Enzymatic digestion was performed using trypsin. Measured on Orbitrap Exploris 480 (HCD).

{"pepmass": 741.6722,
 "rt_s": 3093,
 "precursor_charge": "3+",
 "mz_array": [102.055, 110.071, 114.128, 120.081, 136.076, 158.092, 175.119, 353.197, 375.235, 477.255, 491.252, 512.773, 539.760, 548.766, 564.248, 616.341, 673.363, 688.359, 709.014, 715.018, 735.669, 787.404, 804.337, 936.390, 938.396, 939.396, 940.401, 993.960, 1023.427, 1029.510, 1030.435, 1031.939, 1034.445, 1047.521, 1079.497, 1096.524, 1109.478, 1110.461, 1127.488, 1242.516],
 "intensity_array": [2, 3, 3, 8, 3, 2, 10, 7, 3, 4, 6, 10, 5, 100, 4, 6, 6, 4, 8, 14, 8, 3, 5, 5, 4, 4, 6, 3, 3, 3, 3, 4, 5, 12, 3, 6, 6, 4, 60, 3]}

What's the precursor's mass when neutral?
The expression (m/z − 1.00728) × 3 evaluates to 2221.995 Da.

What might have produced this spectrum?
[TMTpro]-ERDFEDPY[Phospho]NGPGSSLR [99%]

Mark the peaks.
* 175.119 = y1
* 375.235 = y3
* 616.341 = y6
* 673.363 = y7
* 787.404 = y8
* 1030.435 = y9
* 1127.488 = y10
* 564.248 = y10(2+)
* 1242.516 = y11
* 353.197 = b3(2+)
* 491.252 = b5(2+)
* 1096.524 = b6
* 548.766 = b6(2+)
* 804.337 = b10(2+)
* 158.092 = y1-NH3
* 1109.478 = y10-H2O
* 1110.461 = y10-NH3
* 688.359 = b3-NH3
* 1079.497 = b6-NH3
* 539.760 = b6-H2O(2+)
* 709.014 = parent-H3PO4(3+)
* 735.669 = parent-H2O(3+)
* 102.055 = Imm-E
* 120.081 = Imm-F
* 136.076 = Imm-Y

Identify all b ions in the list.
b3, b5, b6 and b10.